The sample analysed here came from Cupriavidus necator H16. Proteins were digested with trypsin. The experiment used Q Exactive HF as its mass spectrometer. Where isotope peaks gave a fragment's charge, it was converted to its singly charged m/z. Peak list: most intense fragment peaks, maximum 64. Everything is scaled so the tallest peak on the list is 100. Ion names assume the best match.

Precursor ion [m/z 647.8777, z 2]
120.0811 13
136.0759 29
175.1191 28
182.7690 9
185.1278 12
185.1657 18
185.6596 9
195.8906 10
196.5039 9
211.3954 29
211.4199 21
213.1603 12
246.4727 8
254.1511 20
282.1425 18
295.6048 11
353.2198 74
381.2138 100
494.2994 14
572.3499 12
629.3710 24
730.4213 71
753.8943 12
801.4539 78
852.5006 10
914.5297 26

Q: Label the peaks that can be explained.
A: {"y1 +R": 175.1191, "y6": 572.3499, "y7 +G": 629.3710, "y8 +T": 730.4213, "y9 +A": 801.4539, "y10 +L": 914.5297, "b3 +(-17.03)-QGI": 282.1425, "b4 +V": 381.2138, "b5 +L": 494.2994, "a3": 254.1511, "a4": 353.2198, "int LA": 185.1278, "int IV-CO": 185.1657, "int IV": 213.1603}

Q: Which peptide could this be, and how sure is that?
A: (-17.03)-QGIVLATGGGAVLR
ID confidence: 99%

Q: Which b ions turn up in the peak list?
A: b3, b4 and b5.

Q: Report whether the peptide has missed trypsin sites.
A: No missed sites.

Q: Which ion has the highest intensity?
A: Peak m/z 381.2138 -> b4: the first 4 residues (QGIV), charge 1+.